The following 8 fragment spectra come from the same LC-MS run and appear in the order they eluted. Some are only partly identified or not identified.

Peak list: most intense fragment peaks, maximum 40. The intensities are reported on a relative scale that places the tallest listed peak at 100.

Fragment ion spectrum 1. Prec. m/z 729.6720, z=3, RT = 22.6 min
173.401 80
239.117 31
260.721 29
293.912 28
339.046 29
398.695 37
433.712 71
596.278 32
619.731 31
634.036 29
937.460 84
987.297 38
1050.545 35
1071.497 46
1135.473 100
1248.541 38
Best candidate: no reliable match

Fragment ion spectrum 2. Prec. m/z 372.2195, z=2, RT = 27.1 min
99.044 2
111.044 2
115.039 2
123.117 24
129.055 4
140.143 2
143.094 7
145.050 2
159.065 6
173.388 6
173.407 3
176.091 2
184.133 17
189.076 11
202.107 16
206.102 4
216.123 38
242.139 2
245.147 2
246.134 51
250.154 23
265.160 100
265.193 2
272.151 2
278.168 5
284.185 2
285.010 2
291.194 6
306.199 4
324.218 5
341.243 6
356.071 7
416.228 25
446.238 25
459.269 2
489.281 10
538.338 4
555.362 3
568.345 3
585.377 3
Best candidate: unidentified

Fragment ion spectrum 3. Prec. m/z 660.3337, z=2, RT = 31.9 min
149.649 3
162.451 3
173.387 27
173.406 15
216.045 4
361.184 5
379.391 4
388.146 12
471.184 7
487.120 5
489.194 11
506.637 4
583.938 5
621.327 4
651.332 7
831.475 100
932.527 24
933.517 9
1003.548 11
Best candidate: SDNATPLFLGER
Estimated probability: 0.90
Bonds covered: 5 of 11; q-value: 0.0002; Source protein: Tyrosine recombinase XerC (xerC2, A0A0D8FWF4)
Peak annotations: y3 = 361.18; y5 = 621.33; y7 = 831.48; y8 = 932.53; y9 = 1003.55; b4 = 388.15; b5 = 489.19; b5-H2O = 471.18; parent-H2O 2+ = 651.33

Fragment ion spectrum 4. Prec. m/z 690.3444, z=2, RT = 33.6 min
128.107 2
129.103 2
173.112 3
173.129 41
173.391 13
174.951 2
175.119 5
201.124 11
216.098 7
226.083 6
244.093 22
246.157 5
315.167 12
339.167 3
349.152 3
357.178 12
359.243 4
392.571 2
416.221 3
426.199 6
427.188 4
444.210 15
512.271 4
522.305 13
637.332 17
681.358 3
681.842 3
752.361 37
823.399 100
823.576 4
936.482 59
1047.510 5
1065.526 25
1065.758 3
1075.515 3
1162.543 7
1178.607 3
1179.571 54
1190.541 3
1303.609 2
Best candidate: SINELADDYLAR
Estimated probability: 0.99
Bonds covered: 10 of 11; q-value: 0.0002; Source protein: DUF885 domain-containing protein (FEAC_05090, A0A0D8FX93)
Peak annotations: y1 = 175.12; y2 = 246.16; y3 = 359.24; y4 = 522.31; y5 = 637.33; y6 = 752.36; y7 = 823.40; y8 = 936.48; y9 = 1065.53; y10 = 1179.57; b2 = 201.12; b3 = 315.17; b4 = 444.21; y9-H2O = 1047.51; y10-NH3 = 1162.54; b4-H2O = 426.20; b4-NH3 = 427.19; a2 = 173.13; internal NE-CO = 216.10; internal NE-H2O = 226.08; internal NE = 244.09; internal INE-H2O = 339.17; internal INE = 357.18

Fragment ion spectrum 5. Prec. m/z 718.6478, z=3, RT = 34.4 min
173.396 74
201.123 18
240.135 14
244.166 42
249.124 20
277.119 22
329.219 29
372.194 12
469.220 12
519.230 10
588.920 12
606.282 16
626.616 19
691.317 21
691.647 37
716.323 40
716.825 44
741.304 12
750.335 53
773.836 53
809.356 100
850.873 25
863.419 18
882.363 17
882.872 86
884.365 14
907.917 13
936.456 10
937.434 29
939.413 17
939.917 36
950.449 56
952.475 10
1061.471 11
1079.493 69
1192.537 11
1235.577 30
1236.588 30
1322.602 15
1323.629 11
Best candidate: EFIM[Oxidation]ADGYSFDVDRDAMR
Estimated probability: 0.90
Bonds covered: 6 of 17; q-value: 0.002; Source protein: Proline--tRNA ligase (proS, A0A0D8FWE4)
Peak annotations: y10 2+ = 606.28; y12 2+ = 716.32; y13 2+ = 773.84; y14 2+ = 809.36; y15 2+ = 882.87; y15 3+ = 588.92; y16 2+ = 939.41; y16 3+ = 626.62; b2 = 277.12; y15-CH4SO 2+ = 850.87; b3-H2O = 372.19; b4-H2O = 519.23; a2 = 249.12; y12 2+ iso1 = 716.83; y16 2+ iso1 = 939.92

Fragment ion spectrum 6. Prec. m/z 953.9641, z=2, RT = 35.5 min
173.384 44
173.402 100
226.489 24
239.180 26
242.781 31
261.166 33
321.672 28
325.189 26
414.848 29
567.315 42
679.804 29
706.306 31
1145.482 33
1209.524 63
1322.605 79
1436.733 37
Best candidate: EGAITLIEQM[Oxidation]VNDSQSR
Estimated probability: 0.60
Peak annotations: y6 = 706.31; y10 = 1209.52; y11 = 1322.61; b6-H2O = 567.32

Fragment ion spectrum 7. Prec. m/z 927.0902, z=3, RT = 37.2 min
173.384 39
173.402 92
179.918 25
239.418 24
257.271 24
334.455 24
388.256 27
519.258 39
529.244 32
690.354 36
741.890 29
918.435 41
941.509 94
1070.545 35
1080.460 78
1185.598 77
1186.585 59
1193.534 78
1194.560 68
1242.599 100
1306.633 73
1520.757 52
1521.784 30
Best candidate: LENGLYASSTDADAEGDEGGYYLLGAK
Estimated probability: 0.60
Peak annotations: y4 = 388.26; y9 = 941.51; y10 = 1070.55; y11 = 1185.60; y12 = 1242.60; b6 = 690.35; b9-NH3 = 918.44

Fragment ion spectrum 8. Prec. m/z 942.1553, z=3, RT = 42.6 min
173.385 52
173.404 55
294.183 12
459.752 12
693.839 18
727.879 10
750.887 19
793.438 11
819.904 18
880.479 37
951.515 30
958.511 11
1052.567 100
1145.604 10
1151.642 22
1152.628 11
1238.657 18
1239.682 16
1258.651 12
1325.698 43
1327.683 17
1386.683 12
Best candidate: KYPALDGGGVWNQLSSVTASGDTIIFK
Estimated probability: 0.90
Bonds covered: 10 of 26; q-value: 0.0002; Source protein: Oligopeptide-binding protein AppA (appA2, A0A0D8FSY8)
Peak annotations: y2 = 294.18; y7 = 793.44; y8 = 880.48; y9 = 951.52; y10 = 1052.57; y11 = 1151.64; y12 = 1238.66; y13 = 1325.70; b10 = 958.51; b13 = 1386.68; b13 2+ = 693.84; y25-NH3 2+ = 1258.65

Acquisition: The biological source of the sample is Ferrimicrobium acidiphilum DSM 19497. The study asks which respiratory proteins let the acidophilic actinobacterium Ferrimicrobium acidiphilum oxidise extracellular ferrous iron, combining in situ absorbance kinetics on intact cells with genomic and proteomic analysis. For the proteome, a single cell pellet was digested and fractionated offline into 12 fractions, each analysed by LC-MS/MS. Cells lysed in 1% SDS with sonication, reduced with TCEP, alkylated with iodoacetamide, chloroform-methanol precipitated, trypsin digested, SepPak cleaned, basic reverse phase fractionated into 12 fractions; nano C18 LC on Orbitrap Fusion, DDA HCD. Experimental condition: run type: fraction series; strain: DSM 19497; material: cells; fraction: basic reverse phase fraction 07. Protease: trypsin. Acquisition: HCD on Orbitrap Fusion.